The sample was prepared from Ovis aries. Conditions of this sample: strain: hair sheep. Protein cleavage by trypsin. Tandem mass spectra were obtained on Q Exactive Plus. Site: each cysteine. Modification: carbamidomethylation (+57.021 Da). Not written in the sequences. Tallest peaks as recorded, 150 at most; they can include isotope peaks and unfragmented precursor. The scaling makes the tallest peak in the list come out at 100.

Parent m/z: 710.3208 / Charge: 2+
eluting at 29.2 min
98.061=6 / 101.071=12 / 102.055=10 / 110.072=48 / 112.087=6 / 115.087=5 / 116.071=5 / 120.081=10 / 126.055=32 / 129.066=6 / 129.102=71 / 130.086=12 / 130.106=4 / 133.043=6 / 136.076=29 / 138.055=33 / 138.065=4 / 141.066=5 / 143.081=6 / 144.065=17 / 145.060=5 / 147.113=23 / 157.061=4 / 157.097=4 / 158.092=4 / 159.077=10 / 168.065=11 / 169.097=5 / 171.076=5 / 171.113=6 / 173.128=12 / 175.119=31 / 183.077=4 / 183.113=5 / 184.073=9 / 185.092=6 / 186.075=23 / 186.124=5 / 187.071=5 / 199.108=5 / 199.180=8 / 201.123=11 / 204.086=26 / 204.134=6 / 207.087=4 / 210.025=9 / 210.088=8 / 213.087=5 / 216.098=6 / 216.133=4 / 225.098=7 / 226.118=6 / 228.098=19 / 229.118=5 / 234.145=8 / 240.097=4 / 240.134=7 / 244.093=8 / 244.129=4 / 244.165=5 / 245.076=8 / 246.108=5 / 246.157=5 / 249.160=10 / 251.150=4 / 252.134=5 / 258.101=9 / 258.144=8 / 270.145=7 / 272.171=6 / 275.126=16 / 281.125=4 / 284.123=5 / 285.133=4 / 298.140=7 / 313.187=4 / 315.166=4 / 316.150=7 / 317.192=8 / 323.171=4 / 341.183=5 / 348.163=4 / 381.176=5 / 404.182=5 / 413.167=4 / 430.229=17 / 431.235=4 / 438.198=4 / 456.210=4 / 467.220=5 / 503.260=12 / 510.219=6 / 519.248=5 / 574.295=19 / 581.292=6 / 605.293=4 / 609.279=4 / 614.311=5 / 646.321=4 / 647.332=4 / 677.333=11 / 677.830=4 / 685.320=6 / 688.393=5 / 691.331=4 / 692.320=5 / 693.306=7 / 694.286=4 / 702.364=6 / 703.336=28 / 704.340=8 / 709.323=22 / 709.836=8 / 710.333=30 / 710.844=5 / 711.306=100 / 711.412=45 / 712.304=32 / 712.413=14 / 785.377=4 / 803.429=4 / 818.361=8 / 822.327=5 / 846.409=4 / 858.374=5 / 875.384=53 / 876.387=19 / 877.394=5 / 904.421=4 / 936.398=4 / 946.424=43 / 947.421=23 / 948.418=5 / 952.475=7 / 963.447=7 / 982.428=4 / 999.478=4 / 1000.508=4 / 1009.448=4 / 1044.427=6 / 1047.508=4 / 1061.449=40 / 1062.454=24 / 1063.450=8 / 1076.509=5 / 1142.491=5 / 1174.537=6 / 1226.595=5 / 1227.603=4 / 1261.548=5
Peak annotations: 175.119 y1 +R, 246.157 y2 +A, 317.192 y3 +A, 503.260 y5 +GE, 574.295 y6 +A, 703.336 y7 +E, 818.361 y8 +D, 875.384 y9 +G, 438.198 y9 2+, 946.424 y10 +A, 1061.449 y11 +D, 1174.537 y12 +L, 159.077 b2 +AS, 246.108 b3 +S, 158.092 y1-NH3, 685.320 y7-H2O, 1044.427 y11-NH3, 141.066 b2-H2O, 228.098 b3-H2O, 341.183 b4-H2O, 456.210 b5-H2O, 244.093 int. DAG, 298.140 int. SLD-H2O, 316.150 int. SLD, 102.055 imm E, 112.087 imm R-NH3, 704.340 y7 isotope, 876.387 y9 isotope, 877.394 y9 2nd isotope, 947.421 y10 isotope, 948.418 y10 2nd isotope, 1062.454 y11 isotope, 1063.450 y11 2nd isotope
Suggested sequence: ASSLDAGDEAGEAAR (confidence 0.99)
Modifications: none
Formula: C55H90N18O26
Precursor mass error: -0.2 ppm
Share of listed intensity explained: 28%
Bond coverage: 12 of 14
Source protein: Serine/threonine-protein phosphatase 4 regulatory subunit 1 (JEQ12_011979, A0A836CS75)
Species: Ovis aries
Precursor neutral mass: 1418.627 Da
Order not fixed by the main ion series: A1-S2, G11-E12